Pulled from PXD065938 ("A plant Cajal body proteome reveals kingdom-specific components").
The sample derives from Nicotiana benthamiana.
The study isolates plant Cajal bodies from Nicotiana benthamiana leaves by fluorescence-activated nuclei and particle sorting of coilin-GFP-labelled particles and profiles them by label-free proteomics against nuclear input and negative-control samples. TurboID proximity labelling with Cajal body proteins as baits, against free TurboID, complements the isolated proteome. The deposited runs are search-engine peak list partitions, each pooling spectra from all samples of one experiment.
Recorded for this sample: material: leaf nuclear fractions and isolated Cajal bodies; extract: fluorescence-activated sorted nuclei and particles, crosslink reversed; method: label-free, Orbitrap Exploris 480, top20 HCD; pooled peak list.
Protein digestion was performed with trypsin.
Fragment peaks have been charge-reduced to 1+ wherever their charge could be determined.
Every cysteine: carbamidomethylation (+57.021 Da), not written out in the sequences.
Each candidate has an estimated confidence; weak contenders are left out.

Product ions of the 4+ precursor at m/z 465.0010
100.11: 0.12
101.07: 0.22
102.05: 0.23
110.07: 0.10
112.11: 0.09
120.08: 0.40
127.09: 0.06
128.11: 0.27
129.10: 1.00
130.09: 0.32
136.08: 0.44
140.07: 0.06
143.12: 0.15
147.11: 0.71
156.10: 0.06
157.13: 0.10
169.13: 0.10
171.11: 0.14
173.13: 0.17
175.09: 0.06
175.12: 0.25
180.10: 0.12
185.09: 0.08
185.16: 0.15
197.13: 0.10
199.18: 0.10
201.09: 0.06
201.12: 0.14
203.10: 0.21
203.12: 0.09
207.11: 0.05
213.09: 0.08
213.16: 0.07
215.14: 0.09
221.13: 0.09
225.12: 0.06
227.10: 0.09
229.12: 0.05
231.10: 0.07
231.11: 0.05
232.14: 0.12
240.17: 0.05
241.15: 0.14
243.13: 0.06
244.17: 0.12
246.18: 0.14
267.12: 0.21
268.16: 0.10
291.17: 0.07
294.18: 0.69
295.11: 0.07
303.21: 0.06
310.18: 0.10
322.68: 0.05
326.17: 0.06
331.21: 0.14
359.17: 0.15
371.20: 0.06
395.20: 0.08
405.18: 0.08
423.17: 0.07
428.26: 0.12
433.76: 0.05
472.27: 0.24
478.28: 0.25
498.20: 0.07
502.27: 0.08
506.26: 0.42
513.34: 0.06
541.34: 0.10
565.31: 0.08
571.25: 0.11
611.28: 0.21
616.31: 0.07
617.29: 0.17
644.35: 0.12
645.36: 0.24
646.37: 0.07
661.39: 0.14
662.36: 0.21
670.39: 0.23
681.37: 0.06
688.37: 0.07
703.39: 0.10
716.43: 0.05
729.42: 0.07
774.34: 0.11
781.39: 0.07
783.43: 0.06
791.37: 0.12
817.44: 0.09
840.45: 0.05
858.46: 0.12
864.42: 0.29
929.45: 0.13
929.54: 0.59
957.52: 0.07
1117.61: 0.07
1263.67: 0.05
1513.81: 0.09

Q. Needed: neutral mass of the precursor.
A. 1855.975 Da, which is the difference m/z − 1.00728 multiplied by 4.

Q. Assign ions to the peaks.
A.
129.10  y1-H2O
147.11  y1
130.09  y1-NH3
472.27  b4
102.05  immonium E
203.10  a2
246.18  y2
858.46  y7
1513.81  y13
213.09  b2-H2O
231.10  b2
729.42  y6
957.52  y8
326.17  b3-H2O
840.45  y7-H2O

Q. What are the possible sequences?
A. TELKAEEVVEEKPEVK
Posterior probability: 99%

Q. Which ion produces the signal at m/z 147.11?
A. Ion y1 is the peak at m/z 147.11: the last residue (K), charge 1+.

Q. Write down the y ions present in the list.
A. y1, y2, y6, y7, y8 and y13.

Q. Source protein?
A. Heterogeneous nuclear ribonucleoprotein R-like isoform X1 (LOC104231744, A0A1U7X9H0, Nicotiana sylvestris), residues 32 to 47; the same sequence is also encoded elsewhere (other genes: 1).